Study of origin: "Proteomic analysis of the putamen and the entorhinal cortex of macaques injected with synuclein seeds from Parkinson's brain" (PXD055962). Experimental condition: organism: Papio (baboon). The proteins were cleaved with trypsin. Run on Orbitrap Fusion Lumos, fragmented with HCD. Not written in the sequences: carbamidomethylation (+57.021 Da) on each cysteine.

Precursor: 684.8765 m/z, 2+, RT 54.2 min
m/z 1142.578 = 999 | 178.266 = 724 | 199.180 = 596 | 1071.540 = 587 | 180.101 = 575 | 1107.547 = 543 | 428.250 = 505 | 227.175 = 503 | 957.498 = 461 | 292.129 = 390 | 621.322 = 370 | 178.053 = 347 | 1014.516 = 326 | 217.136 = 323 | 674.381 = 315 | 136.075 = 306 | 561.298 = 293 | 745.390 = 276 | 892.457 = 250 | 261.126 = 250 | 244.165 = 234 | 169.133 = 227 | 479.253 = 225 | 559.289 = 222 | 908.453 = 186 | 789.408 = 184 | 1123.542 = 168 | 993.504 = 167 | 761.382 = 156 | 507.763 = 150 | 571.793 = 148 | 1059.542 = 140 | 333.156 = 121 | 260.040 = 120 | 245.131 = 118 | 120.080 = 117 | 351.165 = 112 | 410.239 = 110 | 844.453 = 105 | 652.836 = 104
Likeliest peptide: ILAGGPADLSGELR (firm)
Modified residues: none; Molecular formula: C59H101N17O20; Precursor mass error: -1.8 ppm; Share of listed intensity explained: 40%; Cleavages seen: 7 of 13; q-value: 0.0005; Order taken from the database: P6-A7, S10-R14
Marked peaks: 561.298: y5+ | 674.381: y6+ | 789.408: y7+ | 957.498: y9+ | 479.253: y9++ | 1014.516: y10+ | 507.763: y10++ | 1071.540: y11+ | 1142.578: y12+ | 571.793: y12++ | 227.175: b2+ | 199.180: a2+